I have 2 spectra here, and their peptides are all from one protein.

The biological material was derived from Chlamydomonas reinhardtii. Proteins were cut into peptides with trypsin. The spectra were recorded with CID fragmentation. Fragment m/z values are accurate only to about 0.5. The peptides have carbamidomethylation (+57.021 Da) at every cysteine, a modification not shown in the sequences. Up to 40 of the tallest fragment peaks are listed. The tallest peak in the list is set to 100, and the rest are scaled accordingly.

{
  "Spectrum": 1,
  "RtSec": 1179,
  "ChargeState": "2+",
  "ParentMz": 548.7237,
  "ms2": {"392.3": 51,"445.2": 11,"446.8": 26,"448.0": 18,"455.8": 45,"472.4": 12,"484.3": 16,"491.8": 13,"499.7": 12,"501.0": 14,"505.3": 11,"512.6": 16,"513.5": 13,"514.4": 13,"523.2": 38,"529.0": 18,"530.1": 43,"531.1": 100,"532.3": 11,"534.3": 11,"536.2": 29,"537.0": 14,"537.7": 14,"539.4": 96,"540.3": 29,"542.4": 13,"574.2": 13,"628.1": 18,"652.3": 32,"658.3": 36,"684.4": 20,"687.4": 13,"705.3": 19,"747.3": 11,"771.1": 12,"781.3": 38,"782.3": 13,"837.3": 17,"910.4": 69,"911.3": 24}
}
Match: SVEEEMGCR
Confidence: 0.99
Marked peaks: y3 = 392.3, b4 = 445.2, y7²⁺ = 455.8, y8²⁺ = 505.3, y4 = 523.2, prec-H2O²⁺ = 539.4, b5 = 574.2, y5 = 652.3, b6 = 705.3, y6 = 781.3, y6 M+1 = 782.3, y7 = 910.4, y7 M+1 = 911.3

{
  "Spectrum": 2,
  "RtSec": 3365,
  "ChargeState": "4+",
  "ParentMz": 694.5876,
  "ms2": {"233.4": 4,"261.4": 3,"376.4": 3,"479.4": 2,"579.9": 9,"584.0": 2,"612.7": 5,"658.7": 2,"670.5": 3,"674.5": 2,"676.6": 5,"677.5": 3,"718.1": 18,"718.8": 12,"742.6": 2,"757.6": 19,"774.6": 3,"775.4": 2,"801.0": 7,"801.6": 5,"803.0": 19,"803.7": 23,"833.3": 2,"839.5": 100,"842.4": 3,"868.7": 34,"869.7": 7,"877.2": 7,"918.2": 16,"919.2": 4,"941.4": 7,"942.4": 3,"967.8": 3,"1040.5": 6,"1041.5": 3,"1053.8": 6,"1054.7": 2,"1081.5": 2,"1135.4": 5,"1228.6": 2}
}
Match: FLDMYGDVVMGIPHHLFEEQLER
Confidence: 0.99
Marked peaks: b2 = 261.4, b3 = 376.4, b5 = 670.5, y5 = 674.5, y11²⁺ = 718.1, y12²⁺ = 774.6, y20³⁺ = 801.0, y13²⁺ = 803.0, y21³⁺ = 839.5, b7 = 842.4, y14²⁺ = 868.7, y15²⁺ = 918.2, b8 = 941.4, b8 M+1 = 942.4, y16²⁺ = 967.8, b9 = 1040.5, b9 M+1 = 1041.5, y18²⁺ = 1053.8, y19²⁺ = 1135.4, b11 = 1228.6

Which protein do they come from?
pyruvate, phosphate dikinase (CHLRE_17g734548v5, A0A2K3CR97).

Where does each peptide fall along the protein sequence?
SVEEEMGCR (155-163), FLDMYGDVVMGIPHHLFEEQLER (220-242).

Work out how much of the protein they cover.
The covered part amounts to 32 of 967 residues (3%).